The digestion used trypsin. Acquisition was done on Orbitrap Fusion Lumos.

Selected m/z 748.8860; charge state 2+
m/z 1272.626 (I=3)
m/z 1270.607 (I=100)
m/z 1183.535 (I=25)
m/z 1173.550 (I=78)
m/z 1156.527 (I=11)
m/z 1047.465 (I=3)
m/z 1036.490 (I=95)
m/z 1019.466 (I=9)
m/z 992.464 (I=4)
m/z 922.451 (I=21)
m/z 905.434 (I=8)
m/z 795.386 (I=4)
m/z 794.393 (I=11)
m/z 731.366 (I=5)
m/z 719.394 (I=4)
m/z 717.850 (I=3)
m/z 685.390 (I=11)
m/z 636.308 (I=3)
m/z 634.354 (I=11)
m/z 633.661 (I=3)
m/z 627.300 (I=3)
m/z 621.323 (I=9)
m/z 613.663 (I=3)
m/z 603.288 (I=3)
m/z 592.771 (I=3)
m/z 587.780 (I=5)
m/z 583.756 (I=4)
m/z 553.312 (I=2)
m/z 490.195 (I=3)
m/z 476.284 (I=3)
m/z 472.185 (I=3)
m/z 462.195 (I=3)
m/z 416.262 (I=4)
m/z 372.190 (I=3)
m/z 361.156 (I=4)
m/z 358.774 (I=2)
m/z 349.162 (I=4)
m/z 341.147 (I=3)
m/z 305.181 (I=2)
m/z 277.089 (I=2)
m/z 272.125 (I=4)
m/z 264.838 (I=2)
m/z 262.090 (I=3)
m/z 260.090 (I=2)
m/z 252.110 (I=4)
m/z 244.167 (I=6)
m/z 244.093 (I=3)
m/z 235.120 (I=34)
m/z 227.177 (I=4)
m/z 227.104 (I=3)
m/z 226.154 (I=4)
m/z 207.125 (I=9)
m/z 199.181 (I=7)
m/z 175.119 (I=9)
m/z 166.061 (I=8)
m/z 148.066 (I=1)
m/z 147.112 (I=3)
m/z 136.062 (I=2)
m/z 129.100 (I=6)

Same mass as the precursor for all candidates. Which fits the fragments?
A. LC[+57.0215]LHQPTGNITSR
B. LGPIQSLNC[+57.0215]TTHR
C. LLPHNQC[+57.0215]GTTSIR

LLPHNQC[+57.0215]GTTSIR, labeled C.

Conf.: 99%
Peak assignments:
* 175.119 = y1
* 476.284 = y4
* 634.354 = y6
* 794.393 = y7
* 922.451 = y8
* 1036.490 = y9
* 1173.550 = y10
* 1270.607 = y11
* 227.177 = b2
* 905.434 = y8-NH3
* 1019.466 = y9-NH3
* 1156.527 = y10-NH3
* 627.300 = y11-NH3 2+
* 685.390 = b6-H2O
* 199.181 = a2
* 207.125 = internal PH-CO
* 235.120 = internal PH
* 252.110 = internal HN
* 349.162 = internal PHN